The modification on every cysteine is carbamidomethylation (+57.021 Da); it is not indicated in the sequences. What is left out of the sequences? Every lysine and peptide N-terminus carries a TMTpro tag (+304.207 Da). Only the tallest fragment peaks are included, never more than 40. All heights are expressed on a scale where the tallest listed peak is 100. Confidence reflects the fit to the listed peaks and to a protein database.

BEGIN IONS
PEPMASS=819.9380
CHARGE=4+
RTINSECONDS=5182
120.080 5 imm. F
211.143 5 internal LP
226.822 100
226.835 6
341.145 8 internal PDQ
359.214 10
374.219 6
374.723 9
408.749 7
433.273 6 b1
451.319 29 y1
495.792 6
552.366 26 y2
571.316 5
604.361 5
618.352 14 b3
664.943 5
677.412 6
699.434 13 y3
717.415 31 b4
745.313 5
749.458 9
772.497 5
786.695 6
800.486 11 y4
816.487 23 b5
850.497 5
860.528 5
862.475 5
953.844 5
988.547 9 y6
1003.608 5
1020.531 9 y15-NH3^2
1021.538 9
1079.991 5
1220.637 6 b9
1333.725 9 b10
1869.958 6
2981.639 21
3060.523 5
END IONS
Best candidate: QGQVVSTTDLPLLPDQYEGMTFTK
Confidence: probable, 90%
Formula: C134[13C]14H236N30[15N]4O46S; Theoretical neutral mass: 3275.7245 Da; Precursor error: -0.5 ppm; Intensity explained: 44%; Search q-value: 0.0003; Organism: Bdellovibrio bacteriovorus; Measured neutral mass: 3275.723 Da

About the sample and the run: The origin of the sample is Bdellovibrio bacteriovorus HD100. Sample details: strain: HD100 and K-12 MG1655; material: cell pellet; genotype: wild type; medium: Ca/HEPES buffer. Proteolysis: trypsin. Instrument: Orbitrap Fusion Lumos.